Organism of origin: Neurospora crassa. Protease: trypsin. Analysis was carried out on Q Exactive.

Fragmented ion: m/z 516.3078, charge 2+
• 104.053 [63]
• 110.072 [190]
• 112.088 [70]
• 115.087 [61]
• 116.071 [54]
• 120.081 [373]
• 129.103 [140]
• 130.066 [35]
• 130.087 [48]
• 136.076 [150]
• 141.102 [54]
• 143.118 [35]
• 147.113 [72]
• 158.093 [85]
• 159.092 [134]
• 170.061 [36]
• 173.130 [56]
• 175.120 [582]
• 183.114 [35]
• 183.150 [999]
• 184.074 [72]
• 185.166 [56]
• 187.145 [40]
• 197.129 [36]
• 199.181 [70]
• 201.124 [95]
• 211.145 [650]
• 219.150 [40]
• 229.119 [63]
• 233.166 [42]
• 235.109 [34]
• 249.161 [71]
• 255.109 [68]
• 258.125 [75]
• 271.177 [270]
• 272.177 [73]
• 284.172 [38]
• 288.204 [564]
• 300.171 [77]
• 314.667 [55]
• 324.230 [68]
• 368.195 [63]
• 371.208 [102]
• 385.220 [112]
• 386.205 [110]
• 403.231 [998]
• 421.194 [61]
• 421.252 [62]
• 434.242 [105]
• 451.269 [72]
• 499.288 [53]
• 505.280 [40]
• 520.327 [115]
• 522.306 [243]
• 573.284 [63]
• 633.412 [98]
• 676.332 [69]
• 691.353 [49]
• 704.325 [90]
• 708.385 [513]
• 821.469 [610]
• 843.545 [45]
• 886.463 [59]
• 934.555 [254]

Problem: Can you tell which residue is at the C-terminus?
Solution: Residue: arginine (R).

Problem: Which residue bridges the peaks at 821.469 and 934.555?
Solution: The peaks are 113.086 apart, matching leucine or isoleucine (L/I) with residue mass 113.084.

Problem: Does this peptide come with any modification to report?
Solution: The answer is no.

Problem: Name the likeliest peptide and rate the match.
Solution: PLLWAYLR
Posterior probability: 0.99

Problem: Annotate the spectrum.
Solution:
112.088,imm. R-NH3
136.076,imm. Y
158.093,y1-NH3
159.092,imm. W
175.120,y1
183.150,a2
211.145,b2
235.109,internal-AY
258.125,internal-WA
271.177,y2-NH3
272.177,internal-LW-CO
288.204,y2
300.171,internal-LW
324.230,b3
371.208,internal-LWA
434.242,y3-NH3
451.269,y3
505.280,y4-NH3
522.306,y4
691.353,y5-NH3
708.385,y5
821.469,y6
934.555,y7

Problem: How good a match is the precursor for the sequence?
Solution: The calculated value is m/z 516.3055, and the resulting error is +4.5 ppm.